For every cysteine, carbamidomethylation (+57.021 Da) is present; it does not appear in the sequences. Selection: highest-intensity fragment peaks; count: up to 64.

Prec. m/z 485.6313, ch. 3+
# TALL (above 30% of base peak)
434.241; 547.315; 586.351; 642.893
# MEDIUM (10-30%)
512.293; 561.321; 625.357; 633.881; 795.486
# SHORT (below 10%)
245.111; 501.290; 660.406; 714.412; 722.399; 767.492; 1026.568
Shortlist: {"GLLGLRNAILTASR": "good, 90%"}
PTMs: none
Calculated mass: 1453.8729 Da
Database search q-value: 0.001
Fragment assignments:
434.241  y4
586.351  y11^2+
633.881  y12-H2O^2+
642.893  y12^2+
660.406  y6
714.412  y7-NH3
767.492  a8
795.486  b8

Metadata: Origin (species): Arabidopsis thaliana. The sample: material: rosette leaf, StrepTactin affinity eluate. Peptides were generated by digestion with trypsin. Mass spectrometer used: Q Exactive.